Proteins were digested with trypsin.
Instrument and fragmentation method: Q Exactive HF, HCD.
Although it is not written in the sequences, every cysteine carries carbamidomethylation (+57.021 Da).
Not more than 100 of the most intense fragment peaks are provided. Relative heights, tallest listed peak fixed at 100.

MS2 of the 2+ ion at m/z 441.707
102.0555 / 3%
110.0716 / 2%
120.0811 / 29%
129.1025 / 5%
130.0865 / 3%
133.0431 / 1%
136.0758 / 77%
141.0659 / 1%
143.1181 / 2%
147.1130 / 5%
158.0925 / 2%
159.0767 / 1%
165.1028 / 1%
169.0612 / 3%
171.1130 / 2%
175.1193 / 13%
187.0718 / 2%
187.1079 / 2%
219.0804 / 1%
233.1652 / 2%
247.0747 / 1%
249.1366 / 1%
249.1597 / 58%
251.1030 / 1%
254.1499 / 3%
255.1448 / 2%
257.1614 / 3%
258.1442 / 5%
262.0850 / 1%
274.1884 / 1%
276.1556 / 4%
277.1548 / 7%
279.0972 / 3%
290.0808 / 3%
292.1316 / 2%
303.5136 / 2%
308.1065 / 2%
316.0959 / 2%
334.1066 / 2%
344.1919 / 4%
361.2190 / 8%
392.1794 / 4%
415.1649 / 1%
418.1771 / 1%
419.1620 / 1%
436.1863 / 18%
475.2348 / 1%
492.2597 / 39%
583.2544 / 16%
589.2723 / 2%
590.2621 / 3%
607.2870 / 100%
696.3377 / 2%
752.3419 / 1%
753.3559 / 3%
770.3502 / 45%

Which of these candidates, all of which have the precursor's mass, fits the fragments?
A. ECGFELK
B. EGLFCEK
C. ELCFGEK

Answer: B
b and y ion matches: 3 for A, 8 for B and 3 for C.

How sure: 0.99
Matched peaks: a1 (102.0555) | immonium F (120.0811) | y1-H2O (129.1025) | y1-NH3 (130.0865) | immonium C(cam) (133.0431) | y1 (147.1130) | a2 (159.0767) | b2-H2O (169.0612) | b2 (187.0718) | y2-H2O (258.1442) | y2 (276.1556) | y4^2 (292.1316) | y3-H2O (418.1771) | y3-NH3 (419.1620) | y3 (436.1863) | y4 (583.2544) | y5 (696.3377) | y6 (753.3559)
Apparently also in the isolation window: LYDMSVR [z=2] - y1 (175.1193) | y2 (274.1884) | b2 (277.1548) | y3 (361.2190) | b3 (392.1794) | y4 (492.2597) | y5 (607.2870) | y6 (770.3502)